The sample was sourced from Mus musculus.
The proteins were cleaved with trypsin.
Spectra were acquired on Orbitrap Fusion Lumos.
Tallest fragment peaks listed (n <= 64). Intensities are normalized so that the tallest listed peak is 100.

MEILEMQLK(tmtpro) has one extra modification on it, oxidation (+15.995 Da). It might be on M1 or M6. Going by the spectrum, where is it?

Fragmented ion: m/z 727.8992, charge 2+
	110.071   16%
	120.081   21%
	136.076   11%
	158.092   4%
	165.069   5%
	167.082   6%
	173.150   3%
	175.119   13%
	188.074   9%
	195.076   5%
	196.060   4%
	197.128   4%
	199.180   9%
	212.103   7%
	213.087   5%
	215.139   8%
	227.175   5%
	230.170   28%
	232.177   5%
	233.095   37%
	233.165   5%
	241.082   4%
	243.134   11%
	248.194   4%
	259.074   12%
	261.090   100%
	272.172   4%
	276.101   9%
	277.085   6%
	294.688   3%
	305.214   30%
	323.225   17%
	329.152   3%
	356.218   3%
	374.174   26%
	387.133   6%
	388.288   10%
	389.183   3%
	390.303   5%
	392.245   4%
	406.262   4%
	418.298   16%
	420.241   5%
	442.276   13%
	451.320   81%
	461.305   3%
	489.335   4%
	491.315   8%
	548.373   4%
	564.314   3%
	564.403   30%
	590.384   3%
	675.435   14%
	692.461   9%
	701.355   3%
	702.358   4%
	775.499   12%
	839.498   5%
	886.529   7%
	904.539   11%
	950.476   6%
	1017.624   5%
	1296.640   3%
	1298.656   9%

The site is M6, that is, MEILEM(ox)QLK(tmtpro). With the modification on M6 there is a fit to b(2) at 261.090, b(3) at 374.174 and y(4) at 839.498; with it on M1 there is not.

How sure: 99%
Fragment assignments: 199.180 is internal IL-CO; 215.139 is internal EI-CO; 227.175 is internal IL; 233.095 is a(2); 243.134 is internal EI; 259.074 is internal EM(ox)-H2O; 261.090 is b(2); 276.101 is internal M(ox)Q; 277.085 is internal EM(ox); 305.214 is tag ion; 356.218 is internal EIL; 374.174 is b(3); 389.183 is internal M(ox)QL; 451.320 is y(1); 564.403 is y(2); 675.435 is y(3)-NH3; 692.461 is y(3); 775.499 is y(4)-CH4SO; 839.498 is y(4); 904.539 is y(5)-CH4SO; 1017.624 is y(6)-CH4SO